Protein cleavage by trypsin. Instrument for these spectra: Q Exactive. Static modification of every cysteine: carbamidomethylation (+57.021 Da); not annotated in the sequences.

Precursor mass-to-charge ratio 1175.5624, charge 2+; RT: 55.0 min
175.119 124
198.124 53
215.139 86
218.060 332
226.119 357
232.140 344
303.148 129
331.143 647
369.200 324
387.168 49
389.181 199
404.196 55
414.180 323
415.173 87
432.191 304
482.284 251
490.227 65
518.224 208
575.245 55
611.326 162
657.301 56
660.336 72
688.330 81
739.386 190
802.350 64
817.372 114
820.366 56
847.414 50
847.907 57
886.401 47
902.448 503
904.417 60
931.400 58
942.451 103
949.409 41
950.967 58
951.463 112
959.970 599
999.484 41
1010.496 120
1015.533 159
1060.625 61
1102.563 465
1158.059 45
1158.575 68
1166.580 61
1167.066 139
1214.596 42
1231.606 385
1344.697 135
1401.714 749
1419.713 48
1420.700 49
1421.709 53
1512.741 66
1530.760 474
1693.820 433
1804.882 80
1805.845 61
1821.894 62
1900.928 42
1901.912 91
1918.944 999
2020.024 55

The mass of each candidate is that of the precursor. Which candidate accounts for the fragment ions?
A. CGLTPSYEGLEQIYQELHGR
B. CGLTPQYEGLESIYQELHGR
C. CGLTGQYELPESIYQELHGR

CGLTPQYEGLESIYQELHGR, choice B.

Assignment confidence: secure
Matched peaks:
ion	m/z
y16	1918.944
y12	1401.714
b3	331.143
y16++	959.970
y7	902.448
y13	1530.760
y9	1102.563
y14	1693.820
y10	1231.606
internal PQ	226.119
y2	232.140
b2	218.060
y3	369.200
b4-H2O	414.180
b4	432.191
y4	482.284
internal PQYE	518.224
internal PQY	389.181
y6	739.386
y5	611.326
y8	1015.533
y11	1344.697
a3	303.148
y1	175.119
y17++	1010.496
y16-NH3++	951.463
y16-NH3	1901.912
internal LT	215.139
internal PQYEGL	688.330
y13-H2O	1512.741
internal TPQY	490.227
b7-H2O	802.350
y15	1821.894
b8-H2O	931.400
y16-H2O++	950.967
b6	657.301
b7	820.366
a4	404.196
internal PQYEG	575.245
internal PQ-CO	198.124
y14++	847.414
y16-H2O	1900.928
b8	949.409